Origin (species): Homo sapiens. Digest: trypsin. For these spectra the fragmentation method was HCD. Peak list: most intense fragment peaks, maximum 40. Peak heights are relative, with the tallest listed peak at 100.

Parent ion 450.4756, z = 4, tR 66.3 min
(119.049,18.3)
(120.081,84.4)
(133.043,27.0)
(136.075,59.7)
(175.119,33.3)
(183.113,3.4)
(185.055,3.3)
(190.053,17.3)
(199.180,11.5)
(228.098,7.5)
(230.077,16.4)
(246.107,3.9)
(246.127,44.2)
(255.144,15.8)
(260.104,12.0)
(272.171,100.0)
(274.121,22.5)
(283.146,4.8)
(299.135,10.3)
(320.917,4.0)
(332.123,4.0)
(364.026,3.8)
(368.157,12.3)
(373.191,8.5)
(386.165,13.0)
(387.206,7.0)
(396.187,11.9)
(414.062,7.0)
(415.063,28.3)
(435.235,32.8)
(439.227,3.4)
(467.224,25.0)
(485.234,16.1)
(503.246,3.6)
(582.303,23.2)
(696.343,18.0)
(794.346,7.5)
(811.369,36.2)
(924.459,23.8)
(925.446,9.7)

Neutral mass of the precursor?
1797.873 Da, which is the difference m/z − 1.00728 multiplied by 4.

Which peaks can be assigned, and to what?
120.08 -> imm. F, 133.04 -> imm. C(cam), 136.08 -> imm. Y, 175.12 -> y1, 228.10 -> b3-18, 230.08 -> internal N(deam)N, 246.11 -> b3, 246.13 -> internal C(cam)L-28, 255.14 -> y2-17, 260.10 -> internal VC(cam), 272.17 -> y2, 274.12 -> internal C(cam)L, 283.15 -> y4-17^2, 299.14 -> b4-18, 373.19 -> internal VC(cam)L, 386.17 -> b5-18, 387.21 -> internal C(cam)LL, 435.24 -> y3, 485.23 -> b6-18, 503.25 -> b6, 582.30 -> y4, 696.34 -> y5, 794.35 -> y6-17, 811.37 -> y6, 924.46 -> y7

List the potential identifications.
SGTASVVC(cam)LLN(deam)NFYPR, 0.95

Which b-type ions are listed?
b3 and b6.

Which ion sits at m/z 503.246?
Peak at m/z 503.246, assigned b6: the first 6 residues (SGTASV), charge 1+.

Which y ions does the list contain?
y1, y2, y3, y4, y5, y6 and y7.